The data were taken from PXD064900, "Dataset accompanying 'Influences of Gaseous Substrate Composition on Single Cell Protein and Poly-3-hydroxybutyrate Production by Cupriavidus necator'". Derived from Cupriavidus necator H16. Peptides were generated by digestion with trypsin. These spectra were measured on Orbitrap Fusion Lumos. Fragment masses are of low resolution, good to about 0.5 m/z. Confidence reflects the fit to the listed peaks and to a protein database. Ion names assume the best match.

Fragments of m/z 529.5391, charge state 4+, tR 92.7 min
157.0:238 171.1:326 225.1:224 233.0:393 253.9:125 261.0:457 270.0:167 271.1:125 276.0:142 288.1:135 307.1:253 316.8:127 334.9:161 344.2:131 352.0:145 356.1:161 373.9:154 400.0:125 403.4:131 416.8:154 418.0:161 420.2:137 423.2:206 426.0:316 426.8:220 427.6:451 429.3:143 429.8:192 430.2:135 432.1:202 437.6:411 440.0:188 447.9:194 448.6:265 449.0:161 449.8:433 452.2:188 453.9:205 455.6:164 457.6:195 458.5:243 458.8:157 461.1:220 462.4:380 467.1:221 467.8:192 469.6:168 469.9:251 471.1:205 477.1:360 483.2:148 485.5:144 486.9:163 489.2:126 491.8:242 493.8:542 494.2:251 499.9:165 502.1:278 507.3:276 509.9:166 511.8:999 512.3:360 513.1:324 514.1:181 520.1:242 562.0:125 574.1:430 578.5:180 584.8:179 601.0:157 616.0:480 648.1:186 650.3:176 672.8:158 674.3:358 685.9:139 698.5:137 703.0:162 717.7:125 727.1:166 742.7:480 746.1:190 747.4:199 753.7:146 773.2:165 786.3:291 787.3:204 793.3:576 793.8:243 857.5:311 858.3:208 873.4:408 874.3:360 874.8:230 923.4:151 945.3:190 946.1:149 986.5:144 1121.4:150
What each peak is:
574.1: y5
786.3: y7 +PD
857.5: y8 +A
742.7: y14++
793.3: y15++ +T
923.4: y17++ +PY
616.0: y17+++
171.1: b2 +LG
270.0: b3 +V
512.3: b5-H2O
ID: LGVPYTDAEIAKAPDELKGK
Estimated probability: 99%
Elemental formula: C95H155N23O31 | Mass error: +0.6 ppm | Cleavages seen: 7 of 19 | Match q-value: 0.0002 | Residues whose order the peaks leave open: L1-G2, P4-Y5, D7-K12, P14-D15, E16-K20